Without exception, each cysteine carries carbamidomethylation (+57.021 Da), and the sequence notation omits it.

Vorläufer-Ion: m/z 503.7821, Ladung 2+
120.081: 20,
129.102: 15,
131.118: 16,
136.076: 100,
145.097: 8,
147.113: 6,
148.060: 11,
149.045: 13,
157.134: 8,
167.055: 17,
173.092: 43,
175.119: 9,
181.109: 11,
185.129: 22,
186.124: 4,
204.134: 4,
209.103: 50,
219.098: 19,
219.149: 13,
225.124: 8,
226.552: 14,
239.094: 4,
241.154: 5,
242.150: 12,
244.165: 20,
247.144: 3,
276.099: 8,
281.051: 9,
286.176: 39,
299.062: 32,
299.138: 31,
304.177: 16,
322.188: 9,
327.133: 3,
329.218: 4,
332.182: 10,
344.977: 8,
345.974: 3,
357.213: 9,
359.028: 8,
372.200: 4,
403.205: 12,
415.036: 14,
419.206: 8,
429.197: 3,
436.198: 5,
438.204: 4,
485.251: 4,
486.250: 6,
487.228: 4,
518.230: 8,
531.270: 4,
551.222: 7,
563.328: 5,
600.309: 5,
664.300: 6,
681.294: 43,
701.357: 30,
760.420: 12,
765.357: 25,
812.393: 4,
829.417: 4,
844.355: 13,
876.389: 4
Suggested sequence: FVGKELEGK
Assignment confidence: highly likely
Mods: none
Chemical formula: C46H75N11O14
Theoretical neutral mass: 1005.5495 Da
Error: +0.1 ppm
Precursor neutral mass: 1005.550 Da
Order not shown by the fragments: F1-V2, G3-E7
Ion assignments:
mz,ion
120.081,immonium F
129.102,y1-H2O
147.113,y1
186.124,y2-H2O
204.134,y2
219.149,a2
247.144,b2
372.200,y7-NH3^2
760.420,y7
Probably mixed in: YYYDNNR, charge 2, m/z 504.21; its peaks: y1 175.119, b2 327.133, y3 403.205, y4 518.230, y5 681.294, y6 844.355

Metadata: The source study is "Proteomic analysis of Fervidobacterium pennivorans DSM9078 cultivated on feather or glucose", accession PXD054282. The analysed material came from Fervidobacterium pennivorans DSM 9078. Sample conditions: strain: DSM 9078; genome: CP003260. Protease used: trypsin. Acquisition instrument: Orbitrap Exploris 480.